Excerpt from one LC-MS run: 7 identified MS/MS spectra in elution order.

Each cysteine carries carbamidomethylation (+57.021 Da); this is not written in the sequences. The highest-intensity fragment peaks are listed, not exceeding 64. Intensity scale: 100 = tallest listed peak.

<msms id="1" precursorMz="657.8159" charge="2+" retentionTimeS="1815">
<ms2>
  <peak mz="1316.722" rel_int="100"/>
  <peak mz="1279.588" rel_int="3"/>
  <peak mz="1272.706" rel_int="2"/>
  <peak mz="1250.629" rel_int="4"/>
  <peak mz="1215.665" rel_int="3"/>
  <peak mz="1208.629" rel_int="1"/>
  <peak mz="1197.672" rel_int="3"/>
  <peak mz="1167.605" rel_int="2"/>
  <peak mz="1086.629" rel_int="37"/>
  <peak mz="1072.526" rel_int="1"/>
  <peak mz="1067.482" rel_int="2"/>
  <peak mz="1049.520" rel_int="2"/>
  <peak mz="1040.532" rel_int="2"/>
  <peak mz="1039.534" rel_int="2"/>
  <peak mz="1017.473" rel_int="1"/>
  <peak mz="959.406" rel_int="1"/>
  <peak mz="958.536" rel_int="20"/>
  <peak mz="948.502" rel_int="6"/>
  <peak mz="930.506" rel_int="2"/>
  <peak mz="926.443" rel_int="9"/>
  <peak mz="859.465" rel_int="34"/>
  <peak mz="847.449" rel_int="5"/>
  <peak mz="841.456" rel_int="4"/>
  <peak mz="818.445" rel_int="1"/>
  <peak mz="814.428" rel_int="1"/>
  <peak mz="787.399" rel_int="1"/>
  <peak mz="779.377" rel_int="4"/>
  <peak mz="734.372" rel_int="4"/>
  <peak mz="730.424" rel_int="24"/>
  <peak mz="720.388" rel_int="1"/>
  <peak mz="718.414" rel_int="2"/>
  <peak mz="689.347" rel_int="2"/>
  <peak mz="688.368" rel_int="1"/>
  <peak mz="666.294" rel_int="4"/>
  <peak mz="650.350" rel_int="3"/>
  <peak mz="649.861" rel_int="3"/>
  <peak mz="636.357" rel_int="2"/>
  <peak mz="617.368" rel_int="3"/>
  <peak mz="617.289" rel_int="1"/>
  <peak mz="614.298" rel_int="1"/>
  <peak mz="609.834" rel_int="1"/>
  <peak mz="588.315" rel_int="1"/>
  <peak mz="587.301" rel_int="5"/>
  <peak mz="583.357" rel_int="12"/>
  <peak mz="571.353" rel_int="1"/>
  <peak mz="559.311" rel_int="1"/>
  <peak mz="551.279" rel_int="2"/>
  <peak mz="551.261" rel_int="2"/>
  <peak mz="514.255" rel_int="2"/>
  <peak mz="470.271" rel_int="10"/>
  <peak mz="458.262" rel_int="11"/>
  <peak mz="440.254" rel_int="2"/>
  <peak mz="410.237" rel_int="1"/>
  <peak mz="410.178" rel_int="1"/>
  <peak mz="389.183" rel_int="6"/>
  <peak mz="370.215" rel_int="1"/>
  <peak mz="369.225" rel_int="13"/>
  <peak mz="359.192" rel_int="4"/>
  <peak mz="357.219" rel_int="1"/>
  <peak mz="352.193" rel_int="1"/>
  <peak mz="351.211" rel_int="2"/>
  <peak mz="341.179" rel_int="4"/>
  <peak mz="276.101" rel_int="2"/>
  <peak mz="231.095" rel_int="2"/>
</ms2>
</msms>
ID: M[Oxidation]QIFLDSTDTK
Est. probability: 90%
Precursor error: -0.1 ppm
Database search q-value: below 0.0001
Protein's organism: Caulobacter vibrioides
Order taken from the database: S7-D9, T10-K11
Assignments:
* 276.101 = b2
* 389.183 = b3
* 551.261 = y5
* 666.294 = y6
* 779.377 = y7
* 787.399 = b7-CH4SO
* 926.443 = y8
* 1039.534 = y9
* 1040.532 = y9 iso1
* 1067.482 = b9
* 1167.605 = y10

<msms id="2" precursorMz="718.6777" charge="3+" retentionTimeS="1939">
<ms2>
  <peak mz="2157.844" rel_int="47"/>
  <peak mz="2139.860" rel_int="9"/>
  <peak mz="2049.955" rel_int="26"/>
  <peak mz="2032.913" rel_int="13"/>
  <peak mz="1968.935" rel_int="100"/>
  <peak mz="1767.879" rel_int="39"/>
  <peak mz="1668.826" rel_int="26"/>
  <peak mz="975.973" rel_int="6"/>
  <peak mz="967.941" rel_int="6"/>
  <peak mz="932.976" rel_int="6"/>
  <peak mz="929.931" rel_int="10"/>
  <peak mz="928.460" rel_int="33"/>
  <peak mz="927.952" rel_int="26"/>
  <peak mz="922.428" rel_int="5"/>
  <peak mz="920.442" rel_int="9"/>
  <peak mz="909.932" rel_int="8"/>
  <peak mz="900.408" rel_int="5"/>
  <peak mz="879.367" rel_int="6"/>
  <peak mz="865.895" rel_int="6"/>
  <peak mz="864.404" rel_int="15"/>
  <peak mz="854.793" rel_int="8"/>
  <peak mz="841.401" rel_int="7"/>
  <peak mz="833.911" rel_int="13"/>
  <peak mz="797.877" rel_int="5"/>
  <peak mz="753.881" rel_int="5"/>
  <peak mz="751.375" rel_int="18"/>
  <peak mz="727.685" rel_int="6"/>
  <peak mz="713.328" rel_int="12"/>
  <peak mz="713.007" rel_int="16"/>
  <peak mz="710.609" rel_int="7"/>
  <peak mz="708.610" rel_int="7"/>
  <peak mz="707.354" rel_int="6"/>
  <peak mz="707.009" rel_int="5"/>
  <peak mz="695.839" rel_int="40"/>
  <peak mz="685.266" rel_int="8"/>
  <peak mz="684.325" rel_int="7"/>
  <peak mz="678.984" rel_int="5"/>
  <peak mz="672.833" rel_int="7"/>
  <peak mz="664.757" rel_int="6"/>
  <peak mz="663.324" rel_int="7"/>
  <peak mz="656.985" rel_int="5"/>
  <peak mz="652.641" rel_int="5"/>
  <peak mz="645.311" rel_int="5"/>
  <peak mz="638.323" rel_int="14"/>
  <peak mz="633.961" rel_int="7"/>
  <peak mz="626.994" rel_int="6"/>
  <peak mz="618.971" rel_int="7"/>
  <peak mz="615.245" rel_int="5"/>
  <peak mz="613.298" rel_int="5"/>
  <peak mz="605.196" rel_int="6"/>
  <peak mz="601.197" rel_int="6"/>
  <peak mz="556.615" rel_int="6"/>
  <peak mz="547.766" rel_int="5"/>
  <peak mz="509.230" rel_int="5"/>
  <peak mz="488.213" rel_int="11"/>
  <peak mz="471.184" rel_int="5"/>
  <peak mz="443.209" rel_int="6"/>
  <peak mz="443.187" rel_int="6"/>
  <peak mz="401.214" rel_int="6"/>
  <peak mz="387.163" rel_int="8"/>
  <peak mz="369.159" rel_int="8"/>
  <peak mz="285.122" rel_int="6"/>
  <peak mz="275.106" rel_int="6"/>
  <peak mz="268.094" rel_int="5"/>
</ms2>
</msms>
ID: NANSTYLNGRPFGEDLETR
Est. probability: 90%
Precursor error: -1.2 ppm
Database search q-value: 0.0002
Order taken from the database: N1-A2, Y6-L7, N8-R19
Assignments:
* 369.159 = b4-H2O
* 387.163 = b4
* 471.184 = b5-NH3
* 488.213 = b5
* 618.971 = y16+++
* 656.985 = y17+++
* 695.839 = y12++
* 713.007 = prec-NH3+++
* 833.911 = y14++
* 927.952 = y16++
* 928.460 = y16++ iso1
* 975.973 = y17-H2O++
* 1767.879 = y15
* 1968.935 = y17

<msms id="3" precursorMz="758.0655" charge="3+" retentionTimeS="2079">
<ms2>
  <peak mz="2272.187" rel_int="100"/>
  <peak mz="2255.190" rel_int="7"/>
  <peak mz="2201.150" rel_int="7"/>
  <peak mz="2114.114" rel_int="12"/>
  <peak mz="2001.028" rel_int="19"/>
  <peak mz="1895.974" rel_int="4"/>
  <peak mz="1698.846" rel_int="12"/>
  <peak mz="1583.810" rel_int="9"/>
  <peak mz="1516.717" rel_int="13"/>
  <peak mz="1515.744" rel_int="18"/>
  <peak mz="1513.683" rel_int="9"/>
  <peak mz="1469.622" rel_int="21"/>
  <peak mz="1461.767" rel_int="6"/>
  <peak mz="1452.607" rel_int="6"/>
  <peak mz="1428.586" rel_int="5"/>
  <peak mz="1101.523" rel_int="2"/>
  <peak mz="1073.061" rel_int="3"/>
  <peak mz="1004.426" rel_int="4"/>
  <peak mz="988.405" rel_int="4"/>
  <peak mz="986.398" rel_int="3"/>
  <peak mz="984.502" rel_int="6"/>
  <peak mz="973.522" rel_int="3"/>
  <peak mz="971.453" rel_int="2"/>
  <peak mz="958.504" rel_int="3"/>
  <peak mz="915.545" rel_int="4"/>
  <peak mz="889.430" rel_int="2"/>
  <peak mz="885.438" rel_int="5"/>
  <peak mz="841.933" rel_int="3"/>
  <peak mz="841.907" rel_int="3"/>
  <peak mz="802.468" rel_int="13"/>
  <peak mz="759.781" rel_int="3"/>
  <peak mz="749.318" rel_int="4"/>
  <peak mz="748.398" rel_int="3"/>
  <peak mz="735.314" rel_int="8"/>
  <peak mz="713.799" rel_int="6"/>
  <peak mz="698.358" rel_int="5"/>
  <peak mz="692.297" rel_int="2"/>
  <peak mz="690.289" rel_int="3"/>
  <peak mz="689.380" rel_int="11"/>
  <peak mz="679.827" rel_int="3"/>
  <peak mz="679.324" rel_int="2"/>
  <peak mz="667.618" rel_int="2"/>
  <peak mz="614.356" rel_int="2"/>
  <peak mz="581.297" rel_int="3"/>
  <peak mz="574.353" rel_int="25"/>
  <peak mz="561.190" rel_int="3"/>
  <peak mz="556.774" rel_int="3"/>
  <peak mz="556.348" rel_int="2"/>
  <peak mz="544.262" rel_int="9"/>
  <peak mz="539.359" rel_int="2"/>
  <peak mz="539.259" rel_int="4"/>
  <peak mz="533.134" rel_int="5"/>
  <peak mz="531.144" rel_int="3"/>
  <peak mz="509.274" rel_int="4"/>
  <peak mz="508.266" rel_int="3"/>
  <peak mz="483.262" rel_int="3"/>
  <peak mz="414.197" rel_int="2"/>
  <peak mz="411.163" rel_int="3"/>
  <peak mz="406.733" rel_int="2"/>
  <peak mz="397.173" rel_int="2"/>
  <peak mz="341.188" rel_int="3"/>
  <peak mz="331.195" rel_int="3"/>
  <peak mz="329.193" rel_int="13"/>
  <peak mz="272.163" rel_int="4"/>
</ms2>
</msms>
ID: ASLSADHKPTFSDLLDPTTKK
Est. probability: 90%
Precursor error: -0.0 ppm
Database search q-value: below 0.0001
Protein's organism: Caulobacter vibrioides
Order taken from the database: S4-D13, P17-K21
Assignments:
* 272.163 = b3
* 331.195 = internal TTK
* 411.163 = internal SADH
* 556.348 = y5-H2O
* 574.353 = y5
* 679.324 = b13++
* 679.827 = b13++ iso1
* 689.380 = y6
* 802.468 = y7
* 915.545 = y8
* 1583.810 = b15
* 1698.846 = b16
* 1895.974 = y17-H2O
* 2001.028 = y18
* 2114.114 = y19
* 2201.150 = y20
* 2272.187 = prec

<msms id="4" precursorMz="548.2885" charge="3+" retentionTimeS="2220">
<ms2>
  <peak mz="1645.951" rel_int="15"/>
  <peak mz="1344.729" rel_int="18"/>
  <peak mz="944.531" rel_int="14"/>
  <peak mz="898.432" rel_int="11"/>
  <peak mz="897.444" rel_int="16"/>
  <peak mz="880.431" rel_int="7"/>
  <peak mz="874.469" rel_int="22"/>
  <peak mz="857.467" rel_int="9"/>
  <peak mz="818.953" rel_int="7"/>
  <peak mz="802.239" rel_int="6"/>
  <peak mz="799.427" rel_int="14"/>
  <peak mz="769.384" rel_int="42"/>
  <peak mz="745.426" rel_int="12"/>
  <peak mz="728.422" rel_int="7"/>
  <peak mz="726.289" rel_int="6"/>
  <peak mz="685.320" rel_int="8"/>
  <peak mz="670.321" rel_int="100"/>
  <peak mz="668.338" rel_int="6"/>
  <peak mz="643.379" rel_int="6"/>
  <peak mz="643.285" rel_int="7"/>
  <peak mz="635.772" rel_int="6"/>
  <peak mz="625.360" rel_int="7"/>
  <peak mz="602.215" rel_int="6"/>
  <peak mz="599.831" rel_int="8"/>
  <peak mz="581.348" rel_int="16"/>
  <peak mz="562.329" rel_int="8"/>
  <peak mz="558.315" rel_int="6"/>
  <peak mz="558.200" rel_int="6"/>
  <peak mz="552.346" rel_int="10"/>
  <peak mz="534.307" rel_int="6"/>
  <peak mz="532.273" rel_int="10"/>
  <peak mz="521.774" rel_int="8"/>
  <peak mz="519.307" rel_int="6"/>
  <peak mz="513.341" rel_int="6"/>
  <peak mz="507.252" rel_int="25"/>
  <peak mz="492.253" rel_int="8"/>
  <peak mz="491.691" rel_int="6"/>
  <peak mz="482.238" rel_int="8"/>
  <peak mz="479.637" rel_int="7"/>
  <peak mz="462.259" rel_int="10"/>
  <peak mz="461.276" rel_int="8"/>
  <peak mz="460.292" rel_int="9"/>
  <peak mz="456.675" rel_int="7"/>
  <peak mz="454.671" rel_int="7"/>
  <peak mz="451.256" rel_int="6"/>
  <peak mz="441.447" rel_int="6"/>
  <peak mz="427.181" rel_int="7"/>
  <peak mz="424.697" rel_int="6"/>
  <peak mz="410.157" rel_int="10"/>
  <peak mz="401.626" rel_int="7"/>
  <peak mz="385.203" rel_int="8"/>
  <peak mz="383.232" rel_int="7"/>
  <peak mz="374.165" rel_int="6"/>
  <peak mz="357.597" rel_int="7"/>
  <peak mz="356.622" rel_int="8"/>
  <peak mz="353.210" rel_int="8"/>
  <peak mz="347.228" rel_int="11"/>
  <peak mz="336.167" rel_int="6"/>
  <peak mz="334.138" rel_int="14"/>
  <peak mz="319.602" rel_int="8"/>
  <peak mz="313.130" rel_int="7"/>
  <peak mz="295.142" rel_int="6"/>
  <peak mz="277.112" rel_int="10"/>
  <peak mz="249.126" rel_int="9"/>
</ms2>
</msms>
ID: EKLGLGFEVYCTVK
Est. probability: 90%
Precursor error: +0.0 ppm
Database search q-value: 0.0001
Protein's organism: Caulobacter vibrioides
Order taken from the database: E1-F7, T12-K14
Assignments:
* 334.138 = internal GFE
* 347.228 = y3
* 385.203 = y6++
* 507.252 = y4
* 670.321 = y5
* 745.426 = b7
* 769.384 = y6
* 874.469 = b8
* 880.431 = y7-H2O
* 898.432 = y7

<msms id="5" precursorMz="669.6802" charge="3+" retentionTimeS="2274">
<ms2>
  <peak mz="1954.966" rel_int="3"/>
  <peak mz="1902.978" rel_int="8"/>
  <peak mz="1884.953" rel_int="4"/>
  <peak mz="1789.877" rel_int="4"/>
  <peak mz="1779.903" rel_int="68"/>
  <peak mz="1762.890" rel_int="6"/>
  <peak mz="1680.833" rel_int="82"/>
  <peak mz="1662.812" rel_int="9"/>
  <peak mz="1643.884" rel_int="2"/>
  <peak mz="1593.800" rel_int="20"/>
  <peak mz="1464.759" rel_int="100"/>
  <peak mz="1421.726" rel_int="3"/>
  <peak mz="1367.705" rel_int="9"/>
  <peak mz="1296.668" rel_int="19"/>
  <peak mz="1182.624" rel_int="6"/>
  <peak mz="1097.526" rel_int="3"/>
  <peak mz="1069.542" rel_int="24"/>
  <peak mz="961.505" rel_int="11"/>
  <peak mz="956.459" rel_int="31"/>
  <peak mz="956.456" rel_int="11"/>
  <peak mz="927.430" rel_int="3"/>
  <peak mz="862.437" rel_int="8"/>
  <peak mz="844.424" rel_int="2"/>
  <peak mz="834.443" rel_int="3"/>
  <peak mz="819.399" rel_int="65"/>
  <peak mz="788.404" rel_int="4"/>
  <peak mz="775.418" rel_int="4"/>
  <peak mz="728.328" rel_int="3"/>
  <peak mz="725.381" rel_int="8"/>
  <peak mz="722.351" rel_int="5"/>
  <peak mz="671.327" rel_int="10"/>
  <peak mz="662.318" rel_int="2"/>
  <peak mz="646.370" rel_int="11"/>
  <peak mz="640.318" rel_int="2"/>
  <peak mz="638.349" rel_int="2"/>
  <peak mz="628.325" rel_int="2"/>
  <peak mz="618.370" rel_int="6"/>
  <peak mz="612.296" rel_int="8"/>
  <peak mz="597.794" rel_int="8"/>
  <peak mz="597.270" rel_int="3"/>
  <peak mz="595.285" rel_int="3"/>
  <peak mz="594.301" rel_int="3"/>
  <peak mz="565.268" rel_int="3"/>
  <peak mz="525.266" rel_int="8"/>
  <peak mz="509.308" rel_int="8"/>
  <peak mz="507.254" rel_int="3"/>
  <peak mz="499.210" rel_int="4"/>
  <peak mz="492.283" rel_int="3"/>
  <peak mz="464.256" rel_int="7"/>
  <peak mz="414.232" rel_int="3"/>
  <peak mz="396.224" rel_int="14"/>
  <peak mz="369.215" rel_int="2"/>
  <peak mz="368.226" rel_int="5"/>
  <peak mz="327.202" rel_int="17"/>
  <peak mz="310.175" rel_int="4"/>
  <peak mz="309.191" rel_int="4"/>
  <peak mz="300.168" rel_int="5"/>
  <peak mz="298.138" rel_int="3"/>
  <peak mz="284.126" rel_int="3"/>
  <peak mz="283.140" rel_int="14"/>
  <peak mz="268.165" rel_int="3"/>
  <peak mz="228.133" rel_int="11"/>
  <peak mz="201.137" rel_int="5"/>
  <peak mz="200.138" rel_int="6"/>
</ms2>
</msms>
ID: NLVSEPANILHPEEFAAR
Est. probability: 99%
Precursor error: -1.7 ppm
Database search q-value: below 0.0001
Protein's organism: Caulobacter vibrioides
Order taken from the database: N1-L2, F15-R18
Assignments:
* 200.138 = a2
* 228.133 = b2
* 283.140 = internal PAN
* 298.138 = internal EPA
* 300.168 = y3-NH3
* 309.191 = b3-H2O
* 310.175 = b3-NH3
* 327.202 = b3
* 396.224 = b4-H2O
* 414.232 = b4
* 464.256 = y4
* 509.308 = internal PANIL
* 525.266 = b5-H2O
* 646.370 = internal PANILH
* 722.351 = y6
* 788.404 = y14-H2O++
* 819.399 = y7
* 956.459 = y8
* 1069.542 = y9
* 1182.624 = y10
* 1296.668 = y11
* 1367.705 = y12
* 1464.759 = y13
* 1593.800 = y14
* 1662.812 = y15-H2O
* 1680.833 = y15
* 1779.903 = y16

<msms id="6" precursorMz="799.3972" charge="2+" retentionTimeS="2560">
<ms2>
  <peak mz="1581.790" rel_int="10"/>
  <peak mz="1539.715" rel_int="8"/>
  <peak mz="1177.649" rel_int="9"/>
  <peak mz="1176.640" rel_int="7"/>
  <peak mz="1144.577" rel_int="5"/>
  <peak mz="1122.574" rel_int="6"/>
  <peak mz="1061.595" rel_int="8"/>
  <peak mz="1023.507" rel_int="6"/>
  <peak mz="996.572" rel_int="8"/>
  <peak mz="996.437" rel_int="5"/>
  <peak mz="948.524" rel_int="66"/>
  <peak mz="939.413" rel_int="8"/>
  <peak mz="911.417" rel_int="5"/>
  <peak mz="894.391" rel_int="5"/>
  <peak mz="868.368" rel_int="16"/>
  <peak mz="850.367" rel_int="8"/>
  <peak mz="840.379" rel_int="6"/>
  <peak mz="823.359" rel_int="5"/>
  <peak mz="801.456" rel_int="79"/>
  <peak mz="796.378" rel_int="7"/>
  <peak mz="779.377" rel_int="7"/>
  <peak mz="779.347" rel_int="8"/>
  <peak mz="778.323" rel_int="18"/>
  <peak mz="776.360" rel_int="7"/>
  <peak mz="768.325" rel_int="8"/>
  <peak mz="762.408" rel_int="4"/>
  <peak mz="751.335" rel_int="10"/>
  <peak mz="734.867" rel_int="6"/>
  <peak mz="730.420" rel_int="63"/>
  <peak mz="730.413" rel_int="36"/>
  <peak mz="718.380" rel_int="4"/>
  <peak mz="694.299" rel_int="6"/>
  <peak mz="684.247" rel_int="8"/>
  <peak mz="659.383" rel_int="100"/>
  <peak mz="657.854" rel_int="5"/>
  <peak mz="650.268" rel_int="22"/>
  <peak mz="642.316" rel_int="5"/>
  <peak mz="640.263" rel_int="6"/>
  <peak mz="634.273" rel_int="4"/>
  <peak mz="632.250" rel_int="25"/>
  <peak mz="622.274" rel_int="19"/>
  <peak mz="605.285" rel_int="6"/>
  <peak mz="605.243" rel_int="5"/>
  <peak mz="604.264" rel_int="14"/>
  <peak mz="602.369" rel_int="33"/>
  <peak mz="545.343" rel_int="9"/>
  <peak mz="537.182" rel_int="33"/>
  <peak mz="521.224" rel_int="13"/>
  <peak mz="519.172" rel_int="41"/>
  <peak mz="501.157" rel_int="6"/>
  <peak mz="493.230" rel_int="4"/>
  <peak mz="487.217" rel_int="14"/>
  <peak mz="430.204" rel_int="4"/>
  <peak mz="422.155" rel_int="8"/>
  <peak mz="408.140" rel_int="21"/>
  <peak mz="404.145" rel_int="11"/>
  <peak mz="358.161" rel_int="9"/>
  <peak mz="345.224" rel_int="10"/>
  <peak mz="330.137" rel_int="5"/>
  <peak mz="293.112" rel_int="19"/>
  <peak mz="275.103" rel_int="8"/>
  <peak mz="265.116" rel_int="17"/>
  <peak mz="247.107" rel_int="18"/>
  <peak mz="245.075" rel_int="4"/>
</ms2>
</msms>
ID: EYEDLFAAGGSILGR
Est. probability: 99%
Precursor error: +0.9 ppm
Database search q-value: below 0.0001
Protein's organism: Caulobacter vibrioides
Order taken from the database: S11-I12, L13-R15
Assignments:
* 245.075 = internal ED
* 265.116 = a2
* 275.103 = b2-H2O
* 293.112 = b2
* 345.224 = y3
* 358.161 = internal EDL
* 404.145 = b3-H2O
* 408.140 = internal YED
* 422.155 = b3
* 519.172 = b4-H2O
* 521.224 = internal YEDL
* 537.182 = b4
* 545.343 = y5
* 602.369 = y6
* 622.274 = a5
* 632.250 = b5-H2O
* 650.268 = b5
* 659.383 = y7
* 730.420 = y8
* 734.867 = y14++
* 801.456 = y9
* 840.379 = a7
* 850.367 = b7-H2O
* 868.368 = b7
* 911.417 = a8
* 939.413 = b8
* 948.524 = y10
* 996.437 = b9
* 1061.595 = y11
* 1176.640 = y12
* 1177.649 = y12 iso1

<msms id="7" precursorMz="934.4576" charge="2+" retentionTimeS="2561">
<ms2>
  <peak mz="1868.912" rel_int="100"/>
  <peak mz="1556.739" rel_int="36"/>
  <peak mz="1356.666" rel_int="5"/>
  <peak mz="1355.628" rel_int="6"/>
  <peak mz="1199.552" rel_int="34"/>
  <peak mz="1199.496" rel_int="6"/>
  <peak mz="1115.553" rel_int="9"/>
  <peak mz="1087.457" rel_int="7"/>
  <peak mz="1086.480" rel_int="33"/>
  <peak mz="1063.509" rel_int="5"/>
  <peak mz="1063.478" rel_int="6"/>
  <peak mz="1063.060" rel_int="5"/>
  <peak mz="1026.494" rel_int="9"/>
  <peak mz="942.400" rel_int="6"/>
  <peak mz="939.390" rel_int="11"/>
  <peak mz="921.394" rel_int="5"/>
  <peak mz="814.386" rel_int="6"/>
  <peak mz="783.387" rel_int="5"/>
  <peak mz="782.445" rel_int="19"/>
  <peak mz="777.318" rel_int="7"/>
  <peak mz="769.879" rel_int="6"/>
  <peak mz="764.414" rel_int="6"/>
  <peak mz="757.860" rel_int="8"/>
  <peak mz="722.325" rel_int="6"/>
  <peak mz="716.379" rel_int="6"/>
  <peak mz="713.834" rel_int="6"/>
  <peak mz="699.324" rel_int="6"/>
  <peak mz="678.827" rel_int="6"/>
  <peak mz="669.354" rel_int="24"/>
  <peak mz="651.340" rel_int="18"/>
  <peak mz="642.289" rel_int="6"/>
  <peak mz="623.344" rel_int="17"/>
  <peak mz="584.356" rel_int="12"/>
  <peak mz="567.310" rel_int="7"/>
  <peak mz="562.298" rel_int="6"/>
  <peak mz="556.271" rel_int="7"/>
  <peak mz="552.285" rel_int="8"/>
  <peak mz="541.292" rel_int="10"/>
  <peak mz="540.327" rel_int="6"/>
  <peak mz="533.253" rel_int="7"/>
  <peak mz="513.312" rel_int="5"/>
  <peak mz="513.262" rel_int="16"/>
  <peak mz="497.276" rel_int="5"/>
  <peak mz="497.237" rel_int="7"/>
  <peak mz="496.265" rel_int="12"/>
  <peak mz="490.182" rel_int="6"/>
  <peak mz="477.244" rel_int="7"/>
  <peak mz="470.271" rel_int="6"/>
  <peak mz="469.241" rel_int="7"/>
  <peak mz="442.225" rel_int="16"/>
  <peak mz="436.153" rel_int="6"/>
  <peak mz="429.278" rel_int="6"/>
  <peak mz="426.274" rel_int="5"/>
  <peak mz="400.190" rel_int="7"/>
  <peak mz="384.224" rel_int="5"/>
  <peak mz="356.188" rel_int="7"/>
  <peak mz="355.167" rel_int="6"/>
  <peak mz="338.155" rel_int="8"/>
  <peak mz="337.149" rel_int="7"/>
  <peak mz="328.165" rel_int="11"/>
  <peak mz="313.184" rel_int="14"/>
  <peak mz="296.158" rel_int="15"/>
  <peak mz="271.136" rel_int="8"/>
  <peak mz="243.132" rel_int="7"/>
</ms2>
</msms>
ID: ELAQAGVIFCSMSEAVR
Est. probability: 90%
Precursor error: +2.1 ppm
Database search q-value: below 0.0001
Protein's organism: Caulobacter vibrioides
Order taken from the database: E1-L2, A3-Q4, G6-V7, C10-R17
Assignments:
* 243.132 = b2
* 271.136 = internal AQA
* 296.158 = b3-H2O
* 313.184 = internal LAQ
* 356.188 = internal QAGV
* 442.225 = b4
* 513.262 = b5
* 552.285 = b6-H2O
* 651.340 = b7-H2O
* 669.354 = b7
* 713.834 = y13++
* 764.414 = b8-H2O
* 782.445 = b8
* 921.394 = y8-H2O
* 939.390 = y8
* 1086.480 = y9
* 1199.552 = y10
* 1355.628 = y12

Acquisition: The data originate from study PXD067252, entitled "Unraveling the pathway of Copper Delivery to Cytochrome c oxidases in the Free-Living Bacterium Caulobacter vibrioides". Taxon: Caulobacter vibrioides NA1000. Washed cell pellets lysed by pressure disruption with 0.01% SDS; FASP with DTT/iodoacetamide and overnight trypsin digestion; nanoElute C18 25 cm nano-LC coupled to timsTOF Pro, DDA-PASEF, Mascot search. Conditions of this sample: strain: NA1000; material: whole cells. The digest was prepared with trypsin. Mass spectrometer: timsTOF Pro.